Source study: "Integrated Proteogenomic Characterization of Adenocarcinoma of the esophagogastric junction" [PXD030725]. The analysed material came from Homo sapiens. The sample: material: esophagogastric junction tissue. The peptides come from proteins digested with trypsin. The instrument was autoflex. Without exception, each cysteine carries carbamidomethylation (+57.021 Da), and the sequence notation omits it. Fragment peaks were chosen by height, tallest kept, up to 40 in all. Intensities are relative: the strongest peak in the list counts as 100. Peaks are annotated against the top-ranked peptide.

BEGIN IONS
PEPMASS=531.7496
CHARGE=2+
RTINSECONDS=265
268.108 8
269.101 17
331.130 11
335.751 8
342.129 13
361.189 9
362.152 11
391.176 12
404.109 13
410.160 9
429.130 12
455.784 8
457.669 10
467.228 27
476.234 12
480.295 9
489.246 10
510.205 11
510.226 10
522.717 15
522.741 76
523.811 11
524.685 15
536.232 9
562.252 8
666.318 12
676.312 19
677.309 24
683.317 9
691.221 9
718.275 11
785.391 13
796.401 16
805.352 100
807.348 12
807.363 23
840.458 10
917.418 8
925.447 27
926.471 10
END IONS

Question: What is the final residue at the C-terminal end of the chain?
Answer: Lysine [K].

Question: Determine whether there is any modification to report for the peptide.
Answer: Negative.

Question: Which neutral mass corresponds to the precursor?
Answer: It is 1061.485 Da, since (m/z − 1.00728) × 2 gives that value.

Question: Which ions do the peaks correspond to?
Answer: y4 = 476.234, y6 +AE = 676.312, y7 +E = 805.352, y8 2+ +K = 467.228, p-H2O 2+ = 522.741

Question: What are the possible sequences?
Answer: EKEAEEAEK
ID confidence: strong, 95%

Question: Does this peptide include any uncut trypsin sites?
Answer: 1, C-terminal to K2.

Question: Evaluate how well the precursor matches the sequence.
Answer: The calculated m/z equals 531.7511; accordingly, the error equals -2.9 ppm.

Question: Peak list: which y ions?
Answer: y4, y6, y7 and y8.